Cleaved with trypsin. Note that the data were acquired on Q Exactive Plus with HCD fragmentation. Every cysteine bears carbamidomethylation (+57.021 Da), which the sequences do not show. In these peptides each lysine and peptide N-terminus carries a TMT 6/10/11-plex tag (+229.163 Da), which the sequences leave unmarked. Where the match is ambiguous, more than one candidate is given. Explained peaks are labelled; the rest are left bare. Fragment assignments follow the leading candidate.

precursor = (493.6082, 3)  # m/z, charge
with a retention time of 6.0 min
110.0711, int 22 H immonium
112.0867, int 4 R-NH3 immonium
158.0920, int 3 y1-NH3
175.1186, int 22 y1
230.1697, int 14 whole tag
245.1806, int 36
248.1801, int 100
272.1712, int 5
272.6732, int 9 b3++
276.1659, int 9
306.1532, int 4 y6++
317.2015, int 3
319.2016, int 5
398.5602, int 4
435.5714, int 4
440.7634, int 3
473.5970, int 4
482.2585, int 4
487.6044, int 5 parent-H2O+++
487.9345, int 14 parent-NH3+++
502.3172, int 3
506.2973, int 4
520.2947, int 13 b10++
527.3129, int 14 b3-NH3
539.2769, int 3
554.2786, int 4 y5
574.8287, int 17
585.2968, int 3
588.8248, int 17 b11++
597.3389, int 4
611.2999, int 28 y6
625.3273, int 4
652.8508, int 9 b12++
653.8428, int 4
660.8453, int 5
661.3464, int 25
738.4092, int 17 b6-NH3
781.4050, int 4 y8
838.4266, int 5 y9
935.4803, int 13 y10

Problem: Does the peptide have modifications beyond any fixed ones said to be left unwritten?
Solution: Nope.

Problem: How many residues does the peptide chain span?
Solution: It has 13 residues.

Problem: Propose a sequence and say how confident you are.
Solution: TGRPGGIGGGHQR
How sure: secure

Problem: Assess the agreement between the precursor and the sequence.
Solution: theoretical_mz=493.6094; error=-2.5 ppm.